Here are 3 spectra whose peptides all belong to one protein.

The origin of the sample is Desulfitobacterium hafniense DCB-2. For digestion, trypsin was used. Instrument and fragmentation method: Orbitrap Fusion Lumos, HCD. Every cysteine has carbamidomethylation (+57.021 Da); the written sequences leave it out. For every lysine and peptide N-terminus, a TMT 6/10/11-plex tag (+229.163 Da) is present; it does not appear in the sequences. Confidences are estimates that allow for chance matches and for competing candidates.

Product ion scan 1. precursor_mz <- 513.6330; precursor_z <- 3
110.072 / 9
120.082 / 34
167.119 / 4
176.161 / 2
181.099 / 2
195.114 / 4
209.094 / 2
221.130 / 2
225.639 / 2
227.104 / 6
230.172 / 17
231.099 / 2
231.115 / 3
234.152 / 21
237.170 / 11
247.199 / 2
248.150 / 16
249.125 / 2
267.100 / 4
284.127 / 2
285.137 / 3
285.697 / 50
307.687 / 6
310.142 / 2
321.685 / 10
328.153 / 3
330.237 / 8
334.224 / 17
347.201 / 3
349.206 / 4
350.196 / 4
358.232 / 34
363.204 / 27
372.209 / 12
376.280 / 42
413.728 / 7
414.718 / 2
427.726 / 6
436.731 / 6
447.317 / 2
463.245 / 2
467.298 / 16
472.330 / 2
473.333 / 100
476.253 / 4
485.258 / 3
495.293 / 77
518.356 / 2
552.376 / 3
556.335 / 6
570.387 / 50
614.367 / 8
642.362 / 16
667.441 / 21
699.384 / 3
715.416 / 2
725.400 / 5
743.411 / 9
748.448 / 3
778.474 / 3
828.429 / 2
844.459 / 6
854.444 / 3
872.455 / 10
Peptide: QHFTEPPPK
P(correct): 99%
Labelled peaks: 376.280 is y1+, 473.333 is y2+, 237.170 is y2++, 570.387 is y3+, 285.697 is y3++, 667.441 is y4+, 334.224 is y4++, 358.232 is b1+, 495.293 is b2+, 248.150 is b2++, 642.362 is b3+, 321.685 is b3++, 743.411 is b4+, 372.209 is b4++, 872.455 is b5+, 436.731 is b5++, 485.258 is b6++, 552.376 is y3-H2O+, 778.474 is y5-H2O+, 725.400 is b4-H2O+, 363.204 is b4-H2O++, 854.444 is b5-H2O+, 427.726 is b5-H2O++, 476.253 is b6-H2O++, 330.237 is a1+, 467.298 is a2+, 614.367 is a3+, 715.416 is a4+, 844.459 is a5+, 167.119 is internal-PP-CO, 195.114 is internal-PP, 209.094 is internal-EP-H2O, 221.130 is internal-FT-CO, 227.104 is internal-EP, 231.099 is internal-TE, 231.115 is internal-FT-H2O, 249.125 is internal-FT, 285.137 is internal-HF, 310.142 is internal-TEP-H2O, 328.153 is internal-TEP, 110.072 is immonium H, 120.082 is immonium F, 230.172 is tag ion

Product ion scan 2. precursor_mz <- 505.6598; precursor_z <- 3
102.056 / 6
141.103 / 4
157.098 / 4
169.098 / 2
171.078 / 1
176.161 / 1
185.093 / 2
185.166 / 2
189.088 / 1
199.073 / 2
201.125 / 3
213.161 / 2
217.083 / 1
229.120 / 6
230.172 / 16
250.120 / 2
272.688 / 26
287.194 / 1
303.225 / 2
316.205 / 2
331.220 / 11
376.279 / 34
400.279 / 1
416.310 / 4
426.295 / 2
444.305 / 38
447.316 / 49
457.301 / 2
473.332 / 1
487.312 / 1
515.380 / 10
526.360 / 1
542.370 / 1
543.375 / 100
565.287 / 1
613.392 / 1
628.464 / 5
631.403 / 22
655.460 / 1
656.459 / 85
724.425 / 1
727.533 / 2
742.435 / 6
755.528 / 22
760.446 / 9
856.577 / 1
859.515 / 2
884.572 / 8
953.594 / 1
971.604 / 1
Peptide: TLVIVESPAK
P(correct): 99%
Labelled peaks: 376.279 is y1+, 447.316 is y2+, 272.688 is y3++, 631.403 is y4+, 316.205 is y4++, 760.446 is y5+, 859.515 is y6+, 331.220 is b1+, 444.305 is b2+, 543.375 is b3+, 656.459 is b4+, 755.528 is b5+, 884.572 is b6+, 971.604 is b7+, 526.360 is y3-H2O+, 613.392 is y4-H2O+, 742.435 is y5-H2O+, 426.295 is b2-H2O+, 953.594 is b7-H2O+, 303.225 is a1+, 416.310 is a2+, 515.380 is a3+, 628.464 is a4+, 727.533 is a5+, 856.577 is a6+, 141.103 is internal-PA-CO, 157.098 is internal-SP-CO, 169.098 is internal-PA, 185.093 is internal-SP, 185.166 is internal-LV-CO, 189.088 is internal-ES-CO, 199.073 is internal-ES-H2O, 201.125 is internal-VE-CO, 213.161 is internal-LV, 217.083 is internal-ES, 229.120 is internal-VE, 102.056 is immonium E, 230.172 is tag ion

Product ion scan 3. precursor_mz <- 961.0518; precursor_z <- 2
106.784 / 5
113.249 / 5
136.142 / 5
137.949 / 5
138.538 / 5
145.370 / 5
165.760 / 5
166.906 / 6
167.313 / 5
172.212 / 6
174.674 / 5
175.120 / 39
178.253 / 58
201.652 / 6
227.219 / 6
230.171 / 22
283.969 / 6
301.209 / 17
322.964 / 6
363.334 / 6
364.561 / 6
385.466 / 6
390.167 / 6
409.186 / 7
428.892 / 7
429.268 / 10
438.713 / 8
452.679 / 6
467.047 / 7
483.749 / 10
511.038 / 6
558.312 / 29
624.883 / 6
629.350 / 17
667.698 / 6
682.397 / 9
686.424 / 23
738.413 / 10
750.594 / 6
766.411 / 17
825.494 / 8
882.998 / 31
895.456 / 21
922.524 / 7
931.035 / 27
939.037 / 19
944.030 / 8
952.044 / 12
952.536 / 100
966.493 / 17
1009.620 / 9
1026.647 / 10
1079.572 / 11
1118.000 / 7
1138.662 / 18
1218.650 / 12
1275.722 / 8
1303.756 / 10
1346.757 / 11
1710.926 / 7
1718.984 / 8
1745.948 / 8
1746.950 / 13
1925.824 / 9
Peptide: AQEAHEAIRPTSILR
P(correct): 99%
Labelled peaks: 175.120 is y1+, 686.424 is y6+, 1026.647 is y9+, 682.397 is y12++, 301.209 is b1+, 429.268 is b2+, 558.312 is b3+, 629.350 is b4+, 766.411 is b5+, 895.456 is b6+, 966.493 is b7+, 483.749 is b7++, 1079.572 is b8+, 825.494 is y7-NH3+, 1009.620 is y9-NH3+, 1138.662 is y10-NH3+, 1275.722 is y11-NH3+, 1346.757 is y12-NH3+, 738.413 is y13-NH3++, 1218.650 is b9-NH3+, 952.044 is prec-H2O++, 952.536 is prec-NH3++, 409.186 is internal-AHEA, 230.171 is tag ion

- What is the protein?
  DNA topoisomerase 1 (topA, B8FRH3).

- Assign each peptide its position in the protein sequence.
  TLVIVESPAK (4-13), AQEAHEAIRPTSILR (340-354), QHFTEPPPK (452-460).

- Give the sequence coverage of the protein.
  Together they cover 34 out of 696 residues (5%).